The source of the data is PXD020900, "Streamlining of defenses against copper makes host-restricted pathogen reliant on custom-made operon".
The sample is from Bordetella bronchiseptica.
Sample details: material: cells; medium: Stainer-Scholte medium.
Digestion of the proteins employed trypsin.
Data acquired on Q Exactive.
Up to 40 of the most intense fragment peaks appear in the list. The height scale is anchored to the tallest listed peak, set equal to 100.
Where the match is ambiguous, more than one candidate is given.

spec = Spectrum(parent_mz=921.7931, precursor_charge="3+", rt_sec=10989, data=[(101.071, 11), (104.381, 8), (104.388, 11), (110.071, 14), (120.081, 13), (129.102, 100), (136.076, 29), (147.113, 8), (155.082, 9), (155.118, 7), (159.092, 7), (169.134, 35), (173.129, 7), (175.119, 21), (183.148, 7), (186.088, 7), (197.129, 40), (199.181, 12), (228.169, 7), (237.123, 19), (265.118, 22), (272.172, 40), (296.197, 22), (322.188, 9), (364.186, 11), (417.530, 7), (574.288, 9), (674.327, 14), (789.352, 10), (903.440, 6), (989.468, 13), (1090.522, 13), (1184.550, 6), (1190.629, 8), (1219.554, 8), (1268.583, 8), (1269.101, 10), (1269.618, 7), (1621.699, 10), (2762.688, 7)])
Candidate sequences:
1. KVPVVYDGVGKDTWETSLDC[Carbamidomethyl]IEPR (prob. 0.90)
Elemental formula: C122H191N31O40S
Calculated mass: 2762.3585 Da
Precursor mass error: -0.4 ppm
Protein: Oxidoreductase, zinc-binding dehydrogenase family protein (L490_1684, A0ABR4RC51)
Order taken from the database: K1-V2, P3-K11, D12-W14, S17-L18, C20-E22
Fragment annotation:
m/z 175.119: y1 +R
m/z 272.172: y2 +P
m/z 674.327: y5 +C[Carbamidomethyl]IE
m/z 789.352: y6 +D
m/z 989.468: y8 +SL
m/z 1090.522: y9 +T
m/z 1219.554: y10 +E
m/z 1621.699: y13 +DTW
m/z 1268.583: y22++
m/z 228.169: b2 +KV
m/z 296.197: int VPV
m/z 574.288: int PVVYD
m/z 136.076: immonium Y
m/z 159.092: immonium W